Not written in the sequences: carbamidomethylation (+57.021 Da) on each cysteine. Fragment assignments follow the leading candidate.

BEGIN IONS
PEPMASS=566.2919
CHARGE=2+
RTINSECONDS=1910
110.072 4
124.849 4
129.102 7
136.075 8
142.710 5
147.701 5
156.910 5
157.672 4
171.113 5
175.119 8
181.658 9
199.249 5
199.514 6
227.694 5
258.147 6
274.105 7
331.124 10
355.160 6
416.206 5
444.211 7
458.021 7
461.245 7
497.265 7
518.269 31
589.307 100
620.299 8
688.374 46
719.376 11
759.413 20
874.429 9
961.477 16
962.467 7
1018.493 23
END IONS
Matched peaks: y1 at 175.119; y4 at 461.245; y5 at 518.269; y6 at 589.307; y7 at 688.374; y8 at 759.413; y10 at 961.477; y11 at 1018.493; b2 at 171.113; b3 at 258.147; b5 at 444.211; b4-H2O at 355.160; internal SDA at 274.105; internal GSDA at 331.124
First choice: LGSDAVAGSAQR (99%)
Modifications: none | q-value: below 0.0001 | From protein: ESX-2 secretion system protein EccE2 (eccE2, P9WJE7) | Neutral mass: 1130.569 Da

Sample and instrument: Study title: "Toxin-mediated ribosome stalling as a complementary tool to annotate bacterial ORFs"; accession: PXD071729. Species: Mycobacterium tuberculosis H37Rv. Digestion protease: trypsin. The instrument used was Orbitrap Eclipse.